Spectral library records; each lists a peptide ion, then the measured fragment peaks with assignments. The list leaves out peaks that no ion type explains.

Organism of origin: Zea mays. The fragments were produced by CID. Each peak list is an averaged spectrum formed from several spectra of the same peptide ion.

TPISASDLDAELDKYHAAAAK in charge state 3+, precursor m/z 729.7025
312.186 17 b(3)
399.216 12 b(4)
568.313 11 y(6)
644.334 24 y(12) 2+
672.307 11 b(7)
696.009 51 y(20) 3+
696.345 73 y(20) 3+ M+1
720.325 24 b(14)-NH3 2+
723.687 11 precursor-H2O 3+
724.021 22 precursor-NH3 3+
758.386 14 y(14) 2+
815.893 8 y(15) 2+
816.390 12 y(15) 2+ M+1
859.413 49 y(16) 2+
894.934 29 y(17) 2+
900.424 21 b(9)
929.439 9 y(18)-H2O 2+
938.443 100 y(18) 2+
974.493 18 y(9)
994.987 56 y(19) 2+
1087.570 10 y(10)
Posterior probability: 0.99